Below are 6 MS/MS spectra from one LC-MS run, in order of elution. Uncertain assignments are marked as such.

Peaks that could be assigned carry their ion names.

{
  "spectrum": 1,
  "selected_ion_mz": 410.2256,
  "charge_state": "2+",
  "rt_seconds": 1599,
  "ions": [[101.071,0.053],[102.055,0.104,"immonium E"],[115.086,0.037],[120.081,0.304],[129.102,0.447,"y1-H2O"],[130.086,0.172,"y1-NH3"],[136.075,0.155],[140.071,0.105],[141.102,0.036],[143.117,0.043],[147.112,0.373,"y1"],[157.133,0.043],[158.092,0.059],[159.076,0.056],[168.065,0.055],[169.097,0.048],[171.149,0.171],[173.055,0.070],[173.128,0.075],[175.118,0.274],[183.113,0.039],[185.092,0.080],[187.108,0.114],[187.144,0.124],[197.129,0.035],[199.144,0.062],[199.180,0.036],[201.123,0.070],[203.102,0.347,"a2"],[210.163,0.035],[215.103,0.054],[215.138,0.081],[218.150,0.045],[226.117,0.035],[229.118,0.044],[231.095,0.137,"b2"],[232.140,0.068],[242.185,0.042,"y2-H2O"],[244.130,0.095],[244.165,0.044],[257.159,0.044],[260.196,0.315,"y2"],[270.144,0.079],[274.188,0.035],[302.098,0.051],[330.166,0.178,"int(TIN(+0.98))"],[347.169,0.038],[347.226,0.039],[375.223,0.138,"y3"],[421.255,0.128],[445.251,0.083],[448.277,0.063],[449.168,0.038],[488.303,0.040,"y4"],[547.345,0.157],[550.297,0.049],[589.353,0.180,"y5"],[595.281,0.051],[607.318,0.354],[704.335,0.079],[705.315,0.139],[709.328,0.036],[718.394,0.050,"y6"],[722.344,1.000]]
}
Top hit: TETIN(+0.98)LK
Conf.: confident
Runners-up: none in contention
Share of listed intensity explained: 33%
Precursor neutral mass: 818.437 Da
Order taken from the database: none

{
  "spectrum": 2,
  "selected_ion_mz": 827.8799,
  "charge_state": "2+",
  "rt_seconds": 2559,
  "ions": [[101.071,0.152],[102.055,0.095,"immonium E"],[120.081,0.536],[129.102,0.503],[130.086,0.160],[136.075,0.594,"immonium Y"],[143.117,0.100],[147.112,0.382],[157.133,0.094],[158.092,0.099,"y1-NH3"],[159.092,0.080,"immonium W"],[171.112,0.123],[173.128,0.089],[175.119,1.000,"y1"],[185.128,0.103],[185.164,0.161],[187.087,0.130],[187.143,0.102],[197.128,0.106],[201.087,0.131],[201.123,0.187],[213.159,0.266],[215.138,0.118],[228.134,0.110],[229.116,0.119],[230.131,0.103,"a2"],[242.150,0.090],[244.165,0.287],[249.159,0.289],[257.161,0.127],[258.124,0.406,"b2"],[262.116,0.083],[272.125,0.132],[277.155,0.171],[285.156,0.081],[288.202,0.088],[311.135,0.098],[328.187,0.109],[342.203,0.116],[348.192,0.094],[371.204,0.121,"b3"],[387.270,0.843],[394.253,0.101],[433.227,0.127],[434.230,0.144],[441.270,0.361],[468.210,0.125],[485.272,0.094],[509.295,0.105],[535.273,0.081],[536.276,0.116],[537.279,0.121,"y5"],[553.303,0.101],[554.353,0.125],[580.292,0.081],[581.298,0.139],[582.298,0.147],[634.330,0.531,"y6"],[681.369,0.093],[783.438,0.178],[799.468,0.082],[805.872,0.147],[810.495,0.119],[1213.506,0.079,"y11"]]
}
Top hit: AWLADEGYDPAYGAR
Conf.: likely
Runners-up: none in contention
Precursor neutral mass: 1653.745 Da

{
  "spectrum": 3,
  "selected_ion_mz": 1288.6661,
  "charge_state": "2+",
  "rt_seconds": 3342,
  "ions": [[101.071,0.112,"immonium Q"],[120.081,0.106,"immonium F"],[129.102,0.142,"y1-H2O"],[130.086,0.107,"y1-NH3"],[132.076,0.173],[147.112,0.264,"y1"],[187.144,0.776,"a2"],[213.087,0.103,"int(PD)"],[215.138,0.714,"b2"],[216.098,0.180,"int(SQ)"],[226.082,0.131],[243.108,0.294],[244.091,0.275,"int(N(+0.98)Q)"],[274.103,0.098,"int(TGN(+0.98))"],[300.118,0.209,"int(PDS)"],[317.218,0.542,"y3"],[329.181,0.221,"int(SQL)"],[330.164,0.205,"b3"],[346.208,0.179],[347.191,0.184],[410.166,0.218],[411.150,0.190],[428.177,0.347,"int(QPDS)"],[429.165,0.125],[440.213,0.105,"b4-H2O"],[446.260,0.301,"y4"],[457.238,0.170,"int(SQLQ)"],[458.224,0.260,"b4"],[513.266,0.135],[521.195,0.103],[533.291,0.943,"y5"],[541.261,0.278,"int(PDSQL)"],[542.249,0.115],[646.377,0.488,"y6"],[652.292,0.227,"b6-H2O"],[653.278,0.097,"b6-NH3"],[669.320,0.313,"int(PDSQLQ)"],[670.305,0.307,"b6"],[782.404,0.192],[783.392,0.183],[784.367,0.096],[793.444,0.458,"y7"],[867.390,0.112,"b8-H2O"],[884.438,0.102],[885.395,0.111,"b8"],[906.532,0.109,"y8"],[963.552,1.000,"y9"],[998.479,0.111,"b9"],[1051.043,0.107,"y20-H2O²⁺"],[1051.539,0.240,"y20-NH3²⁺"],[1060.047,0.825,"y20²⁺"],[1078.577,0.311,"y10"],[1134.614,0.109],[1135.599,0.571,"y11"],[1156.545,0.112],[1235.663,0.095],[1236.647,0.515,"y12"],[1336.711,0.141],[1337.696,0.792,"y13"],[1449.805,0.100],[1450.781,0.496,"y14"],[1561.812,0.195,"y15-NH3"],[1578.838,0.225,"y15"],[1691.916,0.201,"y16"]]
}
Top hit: TLN(+0.98)QPDSQLQLTTGN(+0.98)GLFLSEGLK
Conf.: possible
Runners-up: TLNQ(+0.98)PDSQLQLTTGN(+0.98)GLFLSEGLK (possible)
These differ only in where the modification sits.
Precursor neutral mass: 2575.318 Da

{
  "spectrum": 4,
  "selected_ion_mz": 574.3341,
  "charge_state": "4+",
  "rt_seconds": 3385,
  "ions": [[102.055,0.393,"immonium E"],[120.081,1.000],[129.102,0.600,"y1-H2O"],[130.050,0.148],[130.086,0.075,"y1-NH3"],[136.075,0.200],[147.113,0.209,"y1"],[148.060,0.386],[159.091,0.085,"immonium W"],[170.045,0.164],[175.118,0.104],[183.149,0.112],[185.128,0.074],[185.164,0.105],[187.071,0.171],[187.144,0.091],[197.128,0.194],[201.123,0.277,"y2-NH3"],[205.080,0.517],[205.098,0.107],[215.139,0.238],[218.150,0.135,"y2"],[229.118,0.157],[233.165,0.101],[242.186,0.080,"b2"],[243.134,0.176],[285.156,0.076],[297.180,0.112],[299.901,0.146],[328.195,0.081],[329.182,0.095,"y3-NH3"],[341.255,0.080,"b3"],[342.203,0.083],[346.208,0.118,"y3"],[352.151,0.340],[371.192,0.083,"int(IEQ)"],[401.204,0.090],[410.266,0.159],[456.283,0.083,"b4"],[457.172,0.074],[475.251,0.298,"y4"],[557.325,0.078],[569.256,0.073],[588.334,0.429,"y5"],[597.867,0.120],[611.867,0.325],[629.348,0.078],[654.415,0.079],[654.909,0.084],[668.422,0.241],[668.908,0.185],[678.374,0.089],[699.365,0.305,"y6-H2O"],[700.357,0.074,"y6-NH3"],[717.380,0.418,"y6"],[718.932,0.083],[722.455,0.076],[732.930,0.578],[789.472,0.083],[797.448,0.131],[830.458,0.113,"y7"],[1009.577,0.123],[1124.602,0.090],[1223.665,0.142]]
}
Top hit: KLVDVWLRPLLEIEIEQAK via the M+2 peak
Conf.: probable
Runners-up: none in contention
Share of listed intensity explained: 33%
Precursor neutral mass: 2293.307 Da (M+2 peak)
Order taken from the database: K1-L2, V5-E12

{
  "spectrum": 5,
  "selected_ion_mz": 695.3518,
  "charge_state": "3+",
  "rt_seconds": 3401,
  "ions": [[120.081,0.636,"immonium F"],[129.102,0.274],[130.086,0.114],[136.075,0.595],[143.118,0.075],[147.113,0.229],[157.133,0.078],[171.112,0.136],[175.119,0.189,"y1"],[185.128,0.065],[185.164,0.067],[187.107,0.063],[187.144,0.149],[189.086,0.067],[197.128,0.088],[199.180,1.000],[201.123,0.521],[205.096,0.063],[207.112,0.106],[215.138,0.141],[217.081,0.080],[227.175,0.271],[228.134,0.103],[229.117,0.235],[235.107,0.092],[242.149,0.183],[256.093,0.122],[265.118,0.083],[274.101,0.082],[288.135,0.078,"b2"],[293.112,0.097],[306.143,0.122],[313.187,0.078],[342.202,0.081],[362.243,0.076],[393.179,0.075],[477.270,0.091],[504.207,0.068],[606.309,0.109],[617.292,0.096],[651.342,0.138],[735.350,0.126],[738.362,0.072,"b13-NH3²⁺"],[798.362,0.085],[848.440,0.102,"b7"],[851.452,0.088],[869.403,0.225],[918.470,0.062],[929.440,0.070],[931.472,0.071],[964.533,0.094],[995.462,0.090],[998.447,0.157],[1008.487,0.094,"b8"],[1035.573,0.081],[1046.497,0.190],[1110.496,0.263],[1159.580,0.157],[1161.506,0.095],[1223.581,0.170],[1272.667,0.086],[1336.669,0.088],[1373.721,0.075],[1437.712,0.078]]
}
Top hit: TWIFSGRC(+57.02)GLTGRPGFGGR via the M+2 peak
Conf.: likely
Runners-up: none in contention
Precursor neutral mass: 2083.034 Da (M+2 peak)

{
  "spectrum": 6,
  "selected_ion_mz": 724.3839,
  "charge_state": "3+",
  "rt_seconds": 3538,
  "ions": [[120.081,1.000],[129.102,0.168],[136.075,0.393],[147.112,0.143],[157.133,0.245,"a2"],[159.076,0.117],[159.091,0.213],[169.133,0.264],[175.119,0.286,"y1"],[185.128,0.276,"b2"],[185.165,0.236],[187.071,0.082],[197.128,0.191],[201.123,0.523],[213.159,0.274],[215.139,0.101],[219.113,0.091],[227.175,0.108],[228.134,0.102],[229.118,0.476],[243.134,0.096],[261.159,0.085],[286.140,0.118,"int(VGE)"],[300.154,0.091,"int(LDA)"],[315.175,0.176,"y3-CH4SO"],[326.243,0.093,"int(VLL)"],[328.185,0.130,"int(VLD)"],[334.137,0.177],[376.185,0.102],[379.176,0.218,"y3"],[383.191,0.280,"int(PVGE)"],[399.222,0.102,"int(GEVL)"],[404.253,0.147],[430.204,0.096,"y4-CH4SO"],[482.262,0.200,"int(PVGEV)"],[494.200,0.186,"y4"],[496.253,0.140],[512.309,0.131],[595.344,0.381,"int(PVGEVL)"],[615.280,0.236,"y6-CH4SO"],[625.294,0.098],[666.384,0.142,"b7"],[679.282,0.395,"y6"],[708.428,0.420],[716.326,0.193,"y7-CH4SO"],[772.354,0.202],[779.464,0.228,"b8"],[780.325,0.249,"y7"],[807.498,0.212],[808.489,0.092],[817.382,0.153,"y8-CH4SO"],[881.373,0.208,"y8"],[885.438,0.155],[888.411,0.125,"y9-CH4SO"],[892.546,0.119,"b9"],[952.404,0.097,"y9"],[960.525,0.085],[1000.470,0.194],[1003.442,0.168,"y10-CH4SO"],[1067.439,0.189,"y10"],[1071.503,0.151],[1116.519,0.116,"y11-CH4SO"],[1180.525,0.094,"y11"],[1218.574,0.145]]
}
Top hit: IAPVGEVLLVLDATTGQN(+0.98)GM(+15.99)R
Conf.: confident
Runners-up: none in contention
Share of listed intensity explained: 44%
Precursor neutral mass: 2170.130 Da
Order taken from the database: I1-A2, P3-V7, G16-Q17, G19-M20

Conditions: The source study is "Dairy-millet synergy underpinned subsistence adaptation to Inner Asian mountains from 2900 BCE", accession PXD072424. Experimental condition: organism: Homo sapiens; material: dental calculus; extract: EDTA demineralization, FASP tryptic digest. Protease for the digest: trypsin. Which instrument? Q Exactive HF.